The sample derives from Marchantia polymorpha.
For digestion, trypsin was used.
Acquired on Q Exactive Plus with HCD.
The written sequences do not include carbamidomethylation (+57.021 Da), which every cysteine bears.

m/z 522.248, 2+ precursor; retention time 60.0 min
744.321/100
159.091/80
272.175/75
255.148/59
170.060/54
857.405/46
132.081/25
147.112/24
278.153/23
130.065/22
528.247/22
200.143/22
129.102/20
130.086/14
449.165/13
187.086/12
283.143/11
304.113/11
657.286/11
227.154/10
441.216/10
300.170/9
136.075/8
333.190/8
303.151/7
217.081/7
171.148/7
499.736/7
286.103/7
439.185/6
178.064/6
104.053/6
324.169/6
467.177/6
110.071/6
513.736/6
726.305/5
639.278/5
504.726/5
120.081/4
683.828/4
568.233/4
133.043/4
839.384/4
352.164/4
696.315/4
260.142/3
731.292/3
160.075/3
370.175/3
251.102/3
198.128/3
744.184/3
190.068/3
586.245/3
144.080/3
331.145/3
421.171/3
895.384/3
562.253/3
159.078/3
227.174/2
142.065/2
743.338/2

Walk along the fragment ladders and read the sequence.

The precursor has m/z 522.248 and charge 2+, which gives a neutral mass of 1042.481 Da.

Stepping through the y ions from the C-terminus, beginning from water plus a proton (19.018):
y1 147.112: +128.094 = K
y2 278.153: +131.041 = M
y3 441.216: +163.063 = Y
y4 528.247: +87.031 = S
y5 657.286: +129.039 = E
y6 744.321: +87.035 = S
y7 857.405: +113.084 = L/I
The gap from the last y ion to the whole peptide (MH+) is 186.08, which corresponds to W

We match the spectrum to WLSESYMK, calculated mass 1042.479 Da. These steps cannot tell L from I.

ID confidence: very high, 99%
Peak identities: 147.11 y1, 278.15 y2, 441.22 y3, 528.25 y4, 657.29 y5, 744.32 y6, 857.41 y7, 300.17 b2, 129.10 y1-H2O, 130.09 y1-NH3, 260.14 y2-H2O, 639.28 y5-H2O, 726.31 y6-H2O, 272.18 a2, 513.74 parent-NH3++, 217.08 internal SE, 251.10 internal SY, 286.10 internal SES-H2O, 304.11 internal SES, 467.18 internal SESY, 104.05 immonium M, 136.08 immonium Y, 159.09 immonium W